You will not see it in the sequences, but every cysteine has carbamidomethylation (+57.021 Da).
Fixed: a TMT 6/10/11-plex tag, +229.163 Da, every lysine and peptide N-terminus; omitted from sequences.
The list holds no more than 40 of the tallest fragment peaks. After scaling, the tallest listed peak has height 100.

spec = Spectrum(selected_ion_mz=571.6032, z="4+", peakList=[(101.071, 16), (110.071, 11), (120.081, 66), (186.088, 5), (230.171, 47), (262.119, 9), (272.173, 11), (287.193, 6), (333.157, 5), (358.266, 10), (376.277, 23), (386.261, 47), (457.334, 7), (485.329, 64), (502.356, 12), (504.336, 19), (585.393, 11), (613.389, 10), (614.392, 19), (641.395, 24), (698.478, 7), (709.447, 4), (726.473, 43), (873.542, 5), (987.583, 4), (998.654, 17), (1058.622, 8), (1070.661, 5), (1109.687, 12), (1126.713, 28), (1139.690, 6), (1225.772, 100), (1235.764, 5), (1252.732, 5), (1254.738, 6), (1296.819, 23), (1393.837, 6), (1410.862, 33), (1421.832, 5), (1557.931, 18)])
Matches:
1) GVVQLFNAVQKHQK [99%]
Modifications: only the fixed ones; Precursor error: +0.2 ppm; Bonds covered: 13 of 13; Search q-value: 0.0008; From protein: RRP15-like protein (RRP15, Q9Y3B9); Residues: 169-182; Protein's organism: Homo sapiens; Measured neutral mass: 2282.384 Da; Order taken from the database: none
Assigned peaks:
  101.071 imm Q
  110.071 imm H
  120.081 imm F
  186.088 NA internal
  230.171 tag ion
  262.119 FN internal
  287.193 b1
  333.157 FNA internal
  358.266 a2
  376.277 y1
  386.261 b2
  457.334 a3
  485.329 b3
  504.336 y2
  585.393 a4
  613.389 b4
  641.395 y3
  698.478 a5
  709.447 b5-NH3
  726.473 b5
  873.542 b6
  987.583 b7
  998.654 y4
  1058.622 b8
  1109.687 y5-NH3
  1126.713 y5
  1139.690 b9-H2O
  1225.772 y6
  1296.819 y7
  1393.837 y8-NH3
  1410.862 y8
  1557.931 y9

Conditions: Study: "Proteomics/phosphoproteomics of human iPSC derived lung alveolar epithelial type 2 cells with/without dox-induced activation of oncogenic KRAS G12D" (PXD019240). The biological material was derived from Homo sapiens. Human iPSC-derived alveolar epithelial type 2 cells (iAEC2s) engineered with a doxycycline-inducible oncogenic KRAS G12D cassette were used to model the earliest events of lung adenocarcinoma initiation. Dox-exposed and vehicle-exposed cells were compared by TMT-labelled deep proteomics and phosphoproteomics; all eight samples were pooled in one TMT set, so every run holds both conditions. Conditions of this sample: strain: iPSC line with NKX2-1 GFP and SFTPC tdTomato reporters; material: iPSC-derived alveolar epithelial type 2 cells; genotype: doxycycline-inducible KRAS G12D in AAVS1; extract: whole proteome; tmt mix: doxycycline vs vehicle. The peptides result from digestion with trypsin. Analysis was carried out on Q Exactive HF-X. Fragments with a clear isotope pattern were recalculated as singly charged ions.